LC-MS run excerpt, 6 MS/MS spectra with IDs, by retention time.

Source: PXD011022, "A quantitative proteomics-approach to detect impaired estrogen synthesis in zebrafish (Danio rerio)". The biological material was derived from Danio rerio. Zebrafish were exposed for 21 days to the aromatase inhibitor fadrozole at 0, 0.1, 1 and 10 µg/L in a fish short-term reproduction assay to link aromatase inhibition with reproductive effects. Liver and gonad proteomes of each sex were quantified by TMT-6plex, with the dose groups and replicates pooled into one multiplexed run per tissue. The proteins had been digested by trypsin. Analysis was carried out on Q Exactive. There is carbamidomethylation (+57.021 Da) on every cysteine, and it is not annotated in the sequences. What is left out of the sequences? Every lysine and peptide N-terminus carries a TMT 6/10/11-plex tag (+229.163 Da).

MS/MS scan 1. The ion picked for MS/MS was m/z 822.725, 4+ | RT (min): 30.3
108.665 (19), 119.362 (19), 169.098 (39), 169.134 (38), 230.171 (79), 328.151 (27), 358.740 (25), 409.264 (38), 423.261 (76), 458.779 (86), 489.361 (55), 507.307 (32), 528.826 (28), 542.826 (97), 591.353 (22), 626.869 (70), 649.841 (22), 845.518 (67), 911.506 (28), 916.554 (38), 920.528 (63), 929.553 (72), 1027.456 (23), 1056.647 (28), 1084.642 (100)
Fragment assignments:
mz,ion
169.10,int. AP
230.17,intact tag
328.15,int. PET
358.74,b2^2+
423.26,b3^2+
458.78,b4^2+
489.36,y2
507.31,b5^2+
542.83,b6^2+
591.35,b7^2+
626.87,b8^2+
845.52,b3
911.51,int. PETPKE
916.55,b4
920.53,y12^2+
929.55,y6
1056.65,a6
1084.64,b6
Best candidate: KEEAPAPAPVPETPKEPEVDLK
ID confidence: highly likely
Formula: C138[13C]16H251N29[15N]4O44
Bond coverage: 10 of 21
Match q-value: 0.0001

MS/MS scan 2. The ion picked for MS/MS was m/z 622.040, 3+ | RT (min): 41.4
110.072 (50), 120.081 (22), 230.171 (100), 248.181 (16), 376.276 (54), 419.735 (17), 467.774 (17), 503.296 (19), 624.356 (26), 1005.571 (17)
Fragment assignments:
mz,ion
230.17,intact tag
376.28,y1
467.77,b4^2+
503.30,b5^2+
624.36,b7^2+
1005.57,b5
Best candidate: KMESALEQIK
ID confidence: highly likely
Formula: C74[13C]12H149N16[15N]3O23S
Bond coverage: 4 of 9
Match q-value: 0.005

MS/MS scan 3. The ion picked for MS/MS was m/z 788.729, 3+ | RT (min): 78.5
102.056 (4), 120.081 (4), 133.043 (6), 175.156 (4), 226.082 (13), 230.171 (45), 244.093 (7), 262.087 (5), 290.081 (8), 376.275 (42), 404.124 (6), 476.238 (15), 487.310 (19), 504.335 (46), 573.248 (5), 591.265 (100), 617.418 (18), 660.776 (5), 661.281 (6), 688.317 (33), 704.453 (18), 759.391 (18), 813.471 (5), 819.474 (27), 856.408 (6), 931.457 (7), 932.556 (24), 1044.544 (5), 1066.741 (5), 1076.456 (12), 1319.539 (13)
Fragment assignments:
mz,ion
102.06,imm E
133.04,imm C(cam)
226.08,int. EN-H2O
230.17,intact tag
244.09,int. EN
262.09,int. CE-CO
290.08,int. CE
376.28,y1
404.12,int. CEN
476.24,b2
487.31,y2-NH3
504.34,y2
573.25,b3-H2O
591.27,b3
617.42,y3
688.32,b4
704.45,y4
819.47,y5
932.56,y6
1076.46,b7
1319.54,b9
Best candidate: MDDPVCENEILDSLQK
ID confidence: almost certain
Formula: C94[13C]8H168N22[15N]2O35S2
Bond coverage: 11 of 15
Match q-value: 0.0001

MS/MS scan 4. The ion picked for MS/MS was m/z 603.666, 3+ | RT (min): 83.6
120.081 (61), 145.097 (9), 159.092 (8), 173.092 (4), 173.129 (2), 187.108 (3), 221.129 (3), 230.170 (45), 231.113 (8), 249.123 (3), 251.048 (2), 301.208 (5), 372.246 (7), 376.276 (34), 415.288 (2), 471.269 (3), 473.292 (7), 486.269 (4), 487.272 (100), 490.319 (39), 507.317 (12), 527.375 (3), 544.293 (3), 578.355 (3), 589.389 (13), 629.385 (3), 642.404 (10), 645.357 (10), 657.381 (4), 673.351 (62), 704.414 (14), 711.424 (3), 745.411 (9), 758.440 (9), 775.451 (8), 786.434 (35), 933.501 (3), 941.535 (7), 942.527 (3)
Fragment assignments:
mz,ion
120.08,imm F
145.10,int. TA-CO
159.09,imm W
173.09,int. TA
221.13,int. FT-CO
230.17,intact tag
231.11,int. FT-H2O
249.12,int. FT
301.21,b1
372.25,b2
376.28,y1
473.29,y2-NH3
487.27,b3
490.32,y2
589.39,y3
645.36,a4
673.35,b4
704.41,y4
758.44,a5
775.45,y5
786.43,b5
933.50,b6
Best candidate: AADWLFTADVNK
ID confidence: almost certain
Formula: C78[13C]8H131N17[15N]2O23
Bond coverage: 11 of 11
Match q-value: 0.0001

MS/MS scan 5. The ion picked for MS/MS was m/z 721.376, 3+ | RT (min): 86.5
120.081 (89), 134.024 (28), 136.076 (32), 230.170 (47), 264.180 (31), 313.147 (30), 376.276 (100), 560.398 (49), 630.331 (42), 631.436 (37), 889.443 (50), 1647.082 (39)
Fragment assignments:
mz,ion
120.08,imm F
136.08,imm Y
230.17,intact tag
376.28,y1
560.40,y3
630.33,b4
631.44,y4
889.44,b7
Best candidate: VDADSTAFNSYMAALK
ID confidence: highly likely
Formula: C90[13C]8H154N20[15N]2O30S
Bond coverage: 5 of 15
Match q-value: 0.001

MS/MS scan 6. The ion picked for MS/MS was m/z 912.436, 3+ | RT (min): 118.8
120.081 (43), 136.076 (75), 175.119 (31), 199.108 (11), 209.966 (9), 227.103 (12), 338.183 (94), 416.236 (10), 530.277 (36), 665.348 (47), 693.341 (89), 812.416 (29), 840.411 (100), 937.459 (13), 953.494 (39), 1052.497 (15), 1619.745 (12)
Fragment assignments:
mz,ion
120.08,imm F
136.08,imm Y
175.12,y1
199.11,int. PE-CO
227.10,int. PE
338.18,y2
416.24,b2
530.28,b3
665.35,a4
693.34,b4
812.42,a5
840.41,b5
937.46,y7
953.49,b6
1052.50,y8
1619.75,y13
Best candidate: ADNYFIYPENNIDELLEDYR
ID confidence: almost certain
Formula: C121[13C]4H180N27[15N]O41
Bond coverage: 10 of 19
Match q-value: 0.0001